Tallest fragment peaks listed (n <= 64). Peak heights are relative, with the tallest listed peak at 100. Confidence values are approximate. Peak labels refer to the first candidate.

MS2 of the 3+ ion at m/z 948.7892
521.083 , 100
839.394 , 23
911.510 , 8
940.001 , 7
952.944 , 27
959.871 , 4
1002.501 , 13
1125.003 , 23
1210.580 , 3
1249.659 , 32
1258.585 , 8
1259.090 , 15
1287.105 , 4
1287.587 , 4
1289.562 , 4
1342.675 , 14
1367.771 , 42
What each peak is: y8 (1002.501) | y11 (1289.562) | y16²⁺ (952.944) | y19²⁺ (1125.003) | y22²⁺ (1258.585) | y23²⁺ (1287.105) | y22²⁺ iso1 (1259.090)
Leading candidate: VTAGPGINTEPFWGKDGN(deam)TLYFTSDR
Confidence: low
Precursor neutral mass: 2843.346 Da

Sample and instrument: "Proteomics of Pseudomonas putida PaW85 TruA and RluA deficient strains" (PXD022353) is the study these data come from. Species of origin: Pseudomonas putida KT2440. Experimental condition: strain: PaW85 (KT2440 isogenic); material: whole cells; genotype: wild type; medium: M9 glucose + casamino acids; time: mid-log phase. Protein digestion was performed with trypsin. The experiment used LTQ Orbitrap XL as its mass spectrometer.